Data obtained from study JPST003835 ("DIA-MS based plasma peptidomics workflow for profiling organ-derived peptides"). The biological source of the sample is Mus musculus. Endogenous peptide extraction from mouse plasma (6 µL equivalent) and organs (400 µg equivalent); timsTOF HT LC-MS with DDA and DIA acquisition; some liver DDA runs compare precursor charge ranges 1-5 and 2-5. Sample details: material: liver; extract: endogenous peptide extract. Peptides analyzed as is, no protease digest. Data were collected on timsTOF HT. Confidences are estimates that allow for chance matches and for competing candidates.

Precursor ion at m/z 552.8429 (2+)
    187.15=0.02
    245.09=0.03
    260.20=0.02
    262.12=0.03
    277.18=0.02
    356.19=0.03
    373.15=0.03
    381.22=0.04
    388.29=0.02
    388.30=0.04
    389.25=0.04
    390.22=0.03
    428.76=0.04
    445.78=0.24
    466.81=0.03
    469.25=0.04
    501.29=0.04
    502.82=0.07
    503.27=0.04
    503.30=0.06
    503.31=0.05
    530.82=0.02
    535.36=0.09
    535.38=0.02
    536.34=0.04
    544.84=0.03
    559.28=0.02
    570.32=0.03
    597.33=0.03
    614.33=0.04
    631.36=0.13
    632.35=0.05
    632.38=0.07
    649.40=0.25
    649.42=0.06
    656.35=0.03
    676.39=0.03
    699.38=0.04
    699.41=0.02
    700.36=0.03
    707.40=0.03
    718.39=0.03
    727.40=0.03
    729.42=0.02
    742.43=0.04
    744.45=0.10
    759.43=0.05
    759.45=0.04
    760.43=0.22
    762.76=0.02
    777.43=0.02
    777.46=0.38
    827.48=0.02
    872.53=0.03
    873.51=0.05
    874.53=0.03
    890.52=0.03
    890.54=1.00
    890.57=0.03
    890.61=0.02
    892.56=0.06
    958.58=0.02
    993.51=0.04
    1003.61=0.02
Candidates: {"TILQNFKLK": "very strong"}
Theoretical neutral mass: 1103.6703 Da | Matched intensity: 61% | Stretches of unproven order: T1-I2
Fragment assignments:
- 890.54: y7
- 777.46: y6
- 649.40: y5
- 445.78: y7²⁺
- 760.43: y6-NH3
- 535.36: y4
- 632.38: y5-NH3
- 503.30: internal-NFKL
- 873.51: y7-NH3
- 699.38: b6-H2O
- 389.25: internal-FKL
- 356.19: internal-LQN
- 700.36: b6-NH3
- 570.32: b5
- 390.22: internal-NFK
- 260.20: y2
- 827.48: b7-H2O
- 958.58: b8
- 187.15: a2
- 388.29: y3